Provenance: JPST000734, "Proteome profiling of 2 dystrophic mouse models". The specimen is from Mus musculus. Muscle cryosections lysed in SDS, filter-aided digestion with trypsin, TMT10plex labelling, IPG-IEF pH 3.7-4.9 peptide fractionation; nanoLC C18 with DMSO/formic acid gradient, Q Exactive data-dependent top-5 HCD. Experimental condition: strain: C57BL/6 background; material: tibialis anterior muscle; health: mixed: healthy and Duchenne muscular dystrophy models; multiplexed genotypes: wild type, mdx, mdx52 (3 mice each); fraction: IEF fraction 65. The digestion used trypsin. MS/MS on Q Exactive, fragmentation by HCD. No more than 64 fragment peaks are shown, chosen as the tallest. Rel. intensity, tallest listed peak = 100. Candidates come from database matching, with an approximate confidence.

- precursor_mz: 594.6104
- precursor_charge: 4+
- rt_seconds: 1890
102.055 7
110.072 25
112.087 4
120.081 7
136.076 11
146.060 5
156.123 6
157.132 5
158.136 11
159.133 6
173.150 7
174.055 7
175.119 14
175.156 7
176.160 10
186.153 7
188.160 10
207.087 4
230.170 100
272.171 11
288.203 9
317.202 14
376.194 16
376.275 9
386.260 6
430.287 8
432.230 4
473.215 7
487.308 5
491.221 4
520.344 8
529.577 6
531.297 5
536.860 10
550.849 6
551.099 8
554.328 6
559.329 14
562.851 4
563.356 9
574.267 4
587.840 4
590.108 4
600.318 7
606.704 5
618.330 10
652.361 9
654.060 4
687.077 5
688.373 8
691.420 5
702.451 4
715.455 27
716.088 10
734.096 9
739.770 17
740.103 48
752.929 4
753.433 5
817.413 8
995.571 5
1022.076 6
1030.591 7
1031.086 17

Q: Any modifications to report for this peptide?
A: Yes, it carries a TMT 6/10/11-plex tag on the N-terminus, a TMT 6/10/11-plex tag on K6, a TMT 6/10/11-plex tag on K8 and a TMT 6/10/11-plex tag on K10.

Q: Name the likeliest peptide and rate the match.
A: [+229.1629]-SIEEEK[+229.1629]EK[+229.1629]PK[+229.1629]LE (0.99)

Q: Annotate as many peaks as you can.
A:
| m/z | ion |
|---|---|
| 715.46 | y4 |
| 536.86 | y5²⁺ +K[+229.1629] |
| 520.34 | y7³⁺ +K[+229.1629]E |
| 563.36 | y8³⁺ +E |
| 687.08 | y11³⁺ +IEE |
| 317.20 | b1 +[+229.1629]-S |
| 430.29 | b2 +I |
| 559.33 | b3 +E |
| 688.37 | b4 +E |
| 817.41 | b5 +E |
| 587.84 | b6²⁺ +K[+229.1629] |
| 652.36 | b7²⁺ +E |
| 554.33 | b8³⁺ +K[+229.1629] |
| 590.11 | prec-H2O⁴⁺ |
| 102.06 | Imm-E |
| 230.17 | intact tag |

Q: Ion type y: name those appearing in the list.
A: y4, y5, y7, y8 and y11.

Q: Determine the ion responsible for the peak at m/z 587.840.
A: m/z 587.840 represents b6²⁺, namely the first 6 residues (SIEEEK), charge 2+.